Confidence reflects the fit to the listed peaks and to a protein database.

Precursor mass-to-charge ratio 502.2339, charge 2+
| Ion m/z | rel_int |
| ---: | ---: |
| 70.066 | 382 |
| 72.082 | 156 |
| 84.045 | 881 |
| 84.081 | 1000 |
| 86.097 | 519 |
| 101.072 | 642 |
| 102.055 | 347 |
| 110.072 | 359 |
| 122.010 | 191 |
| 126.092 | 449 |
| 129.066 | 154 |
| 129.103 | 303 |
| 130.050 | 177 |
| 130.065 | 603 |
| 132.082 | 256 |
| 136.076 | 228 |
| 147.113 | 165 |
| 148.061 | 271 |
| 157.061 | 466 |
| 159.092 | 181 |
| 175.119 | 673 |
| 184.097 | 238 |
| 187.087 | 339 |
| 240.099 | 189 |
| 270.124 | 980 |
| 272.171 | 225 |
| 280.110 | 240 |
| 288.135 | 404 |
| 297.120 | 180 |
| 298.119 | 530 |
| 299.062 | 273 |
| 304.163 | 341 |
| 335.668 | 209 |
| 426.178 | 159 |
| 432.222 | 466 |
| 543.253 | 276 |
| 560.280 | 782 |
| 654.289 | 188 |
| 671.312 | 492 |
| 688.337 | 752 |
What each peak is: [(175.119, "y1"), (304.163, "y2"), (432.222, "y3"), (560.280, "y4"), (688.337, "y5"), (543.253, "y4-NH3"), (671.312, "y5-NH3"), (335.668, "y5-H2O++"), (298.119, "b2-H2O"), (426.178, "b3-H2O"), (102.055, "a1"), (288.135, "a2"), (84.045, "Imm-E-H2O"), (101.072, "Imm-Q"), (159.092, "Imm-W")]
Proposed peptide: EWQQQER (very high)
Modifications: none
Chemical formula: C42H62N14O15
Monoisotopic mass: 1002.4519 Da
Bonds covered: 5 of 6
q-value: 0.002
Taxon: Drosophila melanogaster
Order not fixed by the main ion series: E1-W2

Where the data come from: The sample is from Drosophila melanogaster. Larval hemolymph was collected; biotinylated proteins were captured on NeutrAvidin beads, trypsin-digested and desalted on SDB tips. Peptides ran on EASY-nLC 1200 with a C18 nano column and Q Exactive in data-dependent mode, with label-free quantification. The sample: material: larval hemolymph; genotype: fat body Mgat2-V5-TurboID (Golgi-targeted); treatment: wing disc ablation. Proteins were proteolysed with trypsin. Note that the data were acquired on Q Exactive with HCD fragmentation.